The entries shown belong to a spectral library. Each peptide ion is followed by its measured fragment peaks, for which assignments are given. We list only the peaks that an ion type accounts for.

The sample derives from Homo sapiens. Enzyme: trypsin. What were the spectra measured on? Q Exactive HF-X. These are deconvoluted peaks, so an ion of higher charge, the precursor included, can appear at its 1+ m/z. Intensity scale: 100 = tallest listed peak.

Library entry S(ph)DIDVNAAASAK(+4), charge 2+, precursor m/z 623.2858
298.140 77 b3-H3PO4
309.208 17 y3
368.121 6 a3
380.244 17 y4
400.182 9 internal-DVNA
413.169 58 b4-H3PO4
451.278 14 y5
512.233 9 b5-H3PO4
522.327 9 y6
636.366 63 y7
735.436 43 y8
833.424 10 y9-NH3
850.460 100 y9
963.538 8 y10
ID confidence: very high, 99%

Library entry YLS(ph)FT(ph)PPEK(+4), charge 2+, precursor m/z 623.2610
249.160 53 a2
262.170 17 y2-H2O
277.155 19 b2
280.182 13 y2
346.172 6 b3-H3PO4
377.233 10 y3
456.273 6 y4-H2O
474.287 100 y4
557.322 10 y5-H3PO4
704.395 6 y6-H3PO4
802.382 5 y6
871.387 31 y7-H3PO4
969.364 5 y7
984.482 8 y8-H3PO4
ID confidence: very high, 99%